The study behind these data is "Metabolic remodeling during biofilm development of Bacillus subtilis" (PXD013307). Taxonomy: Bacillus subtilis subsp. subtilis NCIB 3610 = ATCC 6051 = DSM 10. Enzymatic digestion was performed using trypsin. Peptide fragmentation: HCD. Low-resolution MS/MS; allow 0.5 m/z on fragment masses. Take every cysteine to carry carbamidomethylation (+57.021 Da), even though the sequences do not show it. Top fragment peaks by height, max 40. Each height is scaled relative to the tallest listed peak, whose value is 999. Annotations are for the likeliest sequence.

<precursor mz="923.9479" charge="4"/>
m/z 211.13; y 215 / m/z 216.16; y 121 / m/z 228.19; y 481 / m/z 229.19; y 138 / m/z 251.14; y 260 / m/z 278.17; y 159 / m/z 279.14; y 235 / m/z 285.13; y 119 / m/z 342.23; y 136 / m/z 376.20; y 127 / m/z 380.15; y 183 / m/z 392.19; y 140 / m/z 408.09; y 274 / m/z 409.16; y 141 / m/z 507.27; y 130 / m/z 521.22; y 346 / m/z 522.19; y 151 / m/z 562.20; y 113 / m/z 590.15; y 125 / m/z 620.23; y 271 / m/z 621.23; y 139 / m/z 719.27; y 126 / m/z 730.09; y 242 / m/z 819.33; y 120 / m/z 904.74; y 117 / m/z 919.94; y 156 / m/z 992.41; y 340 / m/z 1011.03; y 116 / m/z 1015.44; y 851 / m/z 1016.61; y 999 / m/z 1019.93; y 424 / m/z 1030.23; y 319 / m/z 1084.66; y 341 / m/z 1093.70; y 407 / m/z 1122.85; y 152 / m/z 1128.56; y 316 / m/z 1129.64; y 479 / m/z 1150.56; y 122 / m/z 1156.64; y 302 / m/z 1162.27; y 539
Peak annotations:
* 278.17 = y2+
* 521.22 = y4+
* 819.33 = y7+
* 730.09 = y13++
* 1019.93 = y18++
* 228.19 = b2+
* 211.13 = b2-NH3+
* 590.15 = b5-NH3+
* 522.19 = y4+ M+1
Top hit: LNTDYIDLFYIHFPDEHTPKDEAVNALNEMK - possible, 60%